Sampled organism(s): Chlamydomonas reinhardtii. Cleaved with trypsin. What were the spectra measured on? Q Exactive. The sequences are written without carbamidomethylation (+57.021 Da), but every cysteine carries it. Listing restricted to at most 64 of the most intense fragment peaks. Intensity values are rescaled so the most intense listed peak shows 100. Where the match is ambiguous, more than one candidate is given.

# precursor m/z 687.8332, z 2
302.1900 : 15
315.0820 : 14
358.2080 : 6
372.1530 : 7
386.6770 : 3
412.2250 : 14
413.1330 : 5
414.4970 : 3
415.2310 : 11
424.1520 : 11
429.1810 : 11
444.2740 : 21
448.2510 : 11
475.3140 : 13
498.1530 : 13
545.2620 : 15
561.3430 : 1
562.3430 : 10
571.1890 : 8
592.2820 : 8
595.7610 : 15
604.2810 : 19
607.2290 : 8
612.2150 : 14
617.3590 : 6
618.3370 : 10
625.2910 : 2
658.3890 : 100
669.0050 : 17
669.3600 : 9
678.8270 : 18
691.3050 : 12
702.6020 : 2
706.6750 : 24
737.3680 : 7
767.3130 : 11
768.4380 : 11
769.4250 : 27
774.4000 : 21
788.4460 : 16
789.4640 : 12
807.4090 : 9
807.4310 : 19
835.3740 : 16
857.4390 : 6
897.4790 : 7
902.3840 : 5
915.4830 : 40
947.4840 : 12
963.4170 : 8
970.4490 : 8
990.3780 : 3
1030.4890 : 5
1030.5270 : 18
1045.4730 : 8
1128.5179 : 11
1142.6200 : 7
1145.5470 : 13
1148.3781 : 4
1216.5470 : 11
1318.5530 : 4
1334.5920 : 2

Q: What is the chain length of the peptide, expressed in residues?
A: The peptide is 13 residues long.

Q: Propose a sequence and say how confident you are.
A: SAADDEQPLFGPK
Probability correct: 99%

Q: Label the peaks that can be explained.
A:
* 415.2310 = internal PLFG
* 448.2510 = y4
* 561.3430 = y5
* 571.1890 = b6-H2O
* 658.3890 = y6
* 678.8270 = parent-H2O(2+)
* 769.4250 = y7-NH3
* 897.4790 = y8-H2O
* 915.4830 = y8
* 1030.5270 = y9
* 1128.5179 = y10-NH3
* 1145.5470 = y10

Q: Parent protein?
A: Uncharacterized protein (CHLRE_10g445750v5, A0A2K3DAU4), residues 56 to 68.